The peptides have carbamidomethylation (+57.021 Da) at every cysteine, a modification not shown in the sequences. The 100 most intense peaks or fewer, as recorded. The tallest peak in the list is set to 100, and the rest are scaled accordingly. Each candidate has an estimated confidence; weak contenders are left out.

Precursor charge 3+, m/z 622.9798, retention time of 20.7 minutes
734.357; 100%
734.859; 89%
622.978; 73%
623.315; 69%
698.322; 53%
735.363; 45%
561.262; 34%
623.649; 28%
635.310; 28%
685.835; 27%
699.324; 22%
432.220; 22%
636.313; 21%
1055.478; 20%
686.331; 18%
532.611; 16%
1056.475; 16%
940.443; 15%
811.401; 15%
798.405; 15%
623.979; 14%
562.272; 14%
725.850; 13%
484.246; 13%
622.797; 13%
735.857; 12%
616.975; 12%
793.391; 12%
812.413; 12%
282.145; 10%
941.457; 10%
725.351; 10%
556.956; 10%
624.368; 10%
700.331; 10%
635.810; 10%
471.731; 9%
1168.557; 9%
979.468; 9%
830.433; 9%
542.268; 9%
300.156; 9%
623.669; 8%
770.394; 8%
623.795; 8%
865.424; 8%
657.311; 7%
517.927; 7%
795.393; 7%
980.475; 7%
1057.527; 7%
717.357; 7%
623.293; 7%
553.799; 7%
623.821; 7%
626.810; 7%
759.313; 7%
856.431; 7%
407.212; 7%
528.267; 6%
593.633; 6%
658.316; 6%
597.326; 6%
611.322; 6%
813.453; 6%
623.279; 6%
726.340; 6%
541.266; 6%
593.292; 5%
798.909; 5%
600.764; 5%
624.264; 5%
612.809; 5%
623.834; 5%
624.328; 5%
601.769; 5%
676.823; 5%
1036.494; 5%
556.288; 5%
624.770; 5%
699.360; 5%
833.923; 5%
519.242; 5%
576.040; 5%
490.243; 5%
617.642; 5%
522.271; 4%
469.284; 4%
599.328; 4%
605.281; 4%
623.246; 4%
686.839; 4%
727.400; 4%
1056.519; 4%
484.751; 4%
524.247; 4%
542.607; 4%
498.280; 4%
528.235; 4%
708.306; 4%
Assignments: 282.145: internal-PTT-H2O, 300.156: internal-PTT, 432.220: y3, 519.242: y8-H2O^2, 528.235: y8^2, 528.267: internal-PTTID, 556.288: y14^3, 561.262: y4, 616.975: precursor-H2O^3, 622.978: precursor^3, 635.310: y10^2, 635.810: y10^2 isotope, 657.311: internal-PTTIDE, 658.316: internal-PTTIDE isotope, 676.823: y11-H2O^2, 685.835: y11^2, 686.331: y11^2 isotope, 686.839: y11^2 2nd isotope, 698.322: y5, 699.324: y5 isotope, 699.360: b7, 700.331: y5 2nd isotope, 725.351: y12-H2O^2, 725.850: y12-NH3^2, 734.357: y12^2, 734.859: y12^2 isotope, 735.363: y12^2 2nd isotope, 793.391: y6-H2O, 798.405: y13^2, 798.909: y13^2 isotope, 811.401: y6, 833.923: y14^2, 940.443: y7, 1055.478: y8, 1056.475: y8 isotope, 1056.519: b10, 1168.557: y9
Likeliest peptide: AEAKPTTIDEIHEQER
ID confidence: very strong, 99%
Modifications: none | Formula: C78H127N23O30 | Calculated mass: 1865.9119 Da | Error: +3.0 ppm | Cleavages seen: 12 of 15 | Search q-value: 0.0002

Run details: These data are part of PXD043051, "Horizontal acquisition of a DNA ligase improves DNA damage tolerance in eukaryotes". organism=Adineta vaga. Experimental condition: material: whole animal soluble protein extract. Peptides were produced with trypsin as the protease. The instrument used was timsTOF Pro.